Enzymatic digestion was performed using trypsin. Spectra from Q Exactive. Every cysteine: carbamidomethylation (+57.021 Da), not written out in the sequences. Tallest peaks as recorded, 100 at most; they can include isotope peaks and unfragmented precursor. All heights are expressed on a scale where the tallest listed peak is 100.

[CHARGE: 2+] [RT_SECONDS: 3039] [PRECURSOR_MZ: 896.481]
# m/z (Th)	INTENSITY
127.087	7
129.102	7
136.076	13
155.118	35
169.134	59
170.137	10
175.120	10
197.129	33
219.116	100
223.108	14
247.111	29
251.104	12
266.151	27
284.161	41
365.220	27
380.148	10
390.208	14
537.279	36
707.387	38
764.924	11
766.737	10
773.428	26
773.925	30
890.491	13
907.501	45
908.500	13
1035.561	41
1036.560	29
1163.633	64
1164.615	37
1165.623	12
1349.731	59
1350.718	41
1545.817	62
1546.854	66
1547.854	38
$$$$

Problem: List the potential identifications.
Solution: M(ox)VPVSVQQSLAVFSQR
Est. probability: 99%

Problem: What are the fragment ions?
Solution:
169.134,internal-VP-CO
170.137,internal-VP-CO 13C
175.120,y1
197.129,internal-VP
219.116,a2
247.111,b2
266.151,internal-PVS-H2O
284.161,internal-PVS
390.208,y3
537.279,y4
707.387,y6
764.924,y14-NH3^2
773.428,y14^2
773.925,y14^2 13C
890.491,y8-NH3
907.501,y8
908.500,y8 13C
1035.561,y9
1036.560,y9 13C
1163.633,y10
1349.731,y12
1545.817,y14

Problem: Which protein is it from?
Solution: Programmed cell death 6-interacting protein (Pdcd6ip, Q9WU78), residues 358 to 373.

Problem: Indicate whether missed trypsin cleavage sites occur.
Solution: Zero.

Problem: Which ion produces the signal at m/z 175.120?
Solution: That peak, m/z 175.120, is y1: the last residue (R), charge 1+.